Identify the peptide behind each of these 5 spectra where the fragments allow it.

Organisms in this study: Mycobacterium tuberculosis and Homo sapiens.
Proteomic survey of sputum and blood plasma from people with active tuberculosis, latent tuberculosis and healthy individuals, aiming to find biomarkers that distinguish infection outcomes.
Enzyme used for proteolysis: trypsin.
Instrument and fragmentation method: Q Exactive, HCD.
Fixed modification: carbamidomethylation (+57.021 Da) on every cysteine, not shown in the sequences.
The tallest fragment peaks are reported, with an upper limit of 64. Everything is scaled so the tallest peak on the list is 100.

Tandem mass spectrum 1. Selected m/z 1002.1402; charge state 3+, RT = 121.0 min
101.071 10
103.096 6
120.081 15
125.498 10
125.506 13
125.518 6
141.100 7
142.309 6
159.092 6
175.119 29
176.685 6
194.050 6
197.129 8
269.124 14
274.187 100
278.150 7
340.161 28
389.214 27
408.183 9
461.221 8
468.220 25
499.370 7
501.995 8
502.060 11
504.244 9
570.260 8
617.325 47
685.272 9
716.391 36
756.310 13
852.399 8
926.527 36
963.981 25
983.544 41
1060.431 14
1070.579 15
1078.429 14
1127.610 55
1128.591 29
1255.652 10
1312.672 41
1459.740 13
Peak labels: 175.119 y1; 274.187 y2; 389.214 y3; 504.244 y4; 617.325 y5; 716.391 y6; 926.527 y8; 983.544 y9; 1070.579 y10; 1127.610 y11; 1255.652 y12; 1312.672 y13; 1459.740 y14; 963.981 y19(2+); 1078.429 b10; 685.272 b6-NH3; 756.310 b7-NH3; 1060.431 b10-H2O; 101.071 a1; 269.124 int PGN; 340.161 int APGN; 468.220 int PGNAQ; 120.081 imm. F; 159.092 imm. W
Interpretation: QLGCGWAM[Oxidation]SAPGNAQFGQGSGPIVLDDVR
Chance of being right: 99%

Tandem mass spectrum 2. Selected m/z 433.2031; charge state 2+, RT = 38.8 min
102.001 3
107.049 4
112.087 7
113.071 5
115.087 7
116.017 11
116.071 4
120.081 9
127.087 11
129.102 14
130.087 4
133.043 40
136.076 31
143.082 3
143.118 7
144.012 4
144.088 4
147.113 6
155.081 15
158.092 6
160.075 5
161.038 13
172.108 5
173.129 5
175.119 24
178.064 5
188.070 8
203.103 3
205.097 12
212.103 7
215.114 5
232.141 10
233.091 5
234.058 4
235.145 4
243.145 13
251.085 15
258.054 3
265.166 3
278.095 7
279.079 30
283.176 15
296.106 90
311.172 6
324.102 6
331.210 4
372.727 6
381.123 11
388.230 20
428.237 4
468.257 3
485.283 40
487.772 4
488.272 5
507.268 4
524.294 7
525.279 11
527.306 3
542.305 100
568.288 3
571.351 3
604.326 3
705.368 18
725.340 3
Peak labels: 175.119 y1; 232.141 y2; 331.210 y3; 388.230 y4; 485.283 y5; 243.145 y5(2+); 542.305 y6; 705.368 y7; 324.102 b2; 381.123 b3; 158.092 y1-NH3; 215.114 y2-NH3; 468.257 y5-NH3; 525.279 y6-NH3; 133.043 a1; 296.106 a2; 127.087 int GP-CO; 155.081 int GP; 212.103 int GPG; 311.172 int GPGV; 112.087 imm. R-NH3; 136.076 imm. Y
Interpretation: CYGPGVGR
Chance of being right: 99%

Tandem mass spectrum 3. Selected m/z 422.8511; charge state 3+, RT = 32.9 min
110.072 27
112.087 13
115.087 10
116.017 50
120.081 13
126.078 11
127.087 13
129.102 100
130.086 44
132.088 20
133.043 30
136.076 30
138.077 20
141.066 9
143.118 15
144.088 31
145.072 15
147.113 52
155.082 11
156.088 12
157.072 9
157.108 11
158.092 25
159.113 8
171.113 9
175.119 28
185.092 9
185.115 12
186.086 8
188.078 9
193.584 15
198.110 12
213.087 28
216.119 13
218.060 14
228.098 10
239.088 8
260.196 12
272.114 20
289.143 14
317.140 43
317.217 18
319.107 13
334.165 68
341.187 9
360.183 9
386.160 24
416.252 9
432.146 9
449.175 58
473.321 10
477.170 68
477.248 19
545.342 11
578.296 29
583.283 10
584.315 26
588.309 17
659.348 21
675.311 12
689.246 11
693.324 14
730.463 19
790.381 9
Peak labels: 147.113 y1; 260.196 y2; 317.217 y3; 159.113 y3(2+); 477.248 y4; 578.296 y5; 693.324 y6; 790.381 y7; 317.140 b2; 477.170 b3; 239.088 b3(2+); 689.246 b5; 129.102 y1-H2O; 130.086 y1-NH3; 675.311 y6-H2O; 289.143 a2; 449.175 a3; 319.107 int TCG; 112.087 imm. R-NH3; 133.043 imm. C(cam)
Interpretation: RCCPDTCGIK
Chance of being right: 99%

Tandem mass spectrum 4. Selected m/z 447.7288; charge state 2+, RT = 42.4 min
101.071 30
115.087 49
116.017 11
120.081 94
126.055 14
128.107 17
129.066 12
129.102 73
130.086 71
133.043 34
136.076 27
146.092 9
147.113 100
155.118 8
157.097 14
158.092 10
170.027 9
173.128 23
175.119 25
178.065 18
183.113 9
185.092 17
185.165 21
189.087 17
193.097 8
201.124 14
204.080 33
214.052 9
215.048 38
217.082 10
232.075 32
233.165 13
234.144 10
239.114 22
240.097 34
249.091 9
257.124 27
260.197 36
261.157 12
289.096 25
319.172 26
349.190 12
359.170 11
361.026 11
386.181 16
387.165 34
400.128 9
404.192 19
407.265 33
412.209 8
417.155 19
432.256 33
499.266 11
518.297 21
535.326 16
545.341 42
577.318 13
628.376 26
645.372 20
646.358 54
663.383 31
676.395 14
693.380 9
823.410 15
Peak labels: 147.113 y1; 260.197 y2; 407.265 y3; 535.326 y4; 663.383 y5; 823.410 y6; 412.209 y6(2+); 232.075 b2; 129.102 y1-H2O; 130.086 y1-NH3; 518.297 y4-NH3; 646.358 y5-NH3; 204.080 a2; 404.192 int QQF; 417.155 int CQQ; 101.071 imm. Q; 120.081 imm. F; 133.043 imm. C(cam)
Interpretation: ACQQFLK
Chance of being right: 99%

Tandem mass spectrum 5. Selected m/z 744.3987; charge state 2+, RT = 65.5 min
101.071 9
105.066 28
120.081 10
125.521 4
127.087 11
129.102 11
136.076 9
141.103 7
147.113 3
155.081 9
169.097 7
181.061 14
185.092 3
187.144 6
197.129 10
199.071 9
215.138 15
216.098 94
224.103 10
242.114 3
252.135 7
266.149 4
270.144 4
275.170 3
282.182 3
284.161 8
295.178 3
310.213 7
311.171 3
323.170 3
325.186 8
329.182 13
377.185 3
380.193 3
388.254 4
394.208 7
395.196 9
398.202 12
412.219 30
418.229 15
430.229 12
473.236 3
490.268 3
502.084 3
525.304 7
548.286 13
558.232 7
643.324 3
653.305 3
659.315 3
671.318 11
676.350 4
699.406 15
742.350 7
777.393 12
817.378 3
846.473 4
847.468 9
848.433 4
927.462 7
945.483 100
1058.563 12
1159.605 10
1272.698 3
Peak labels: none
Interpretation: none found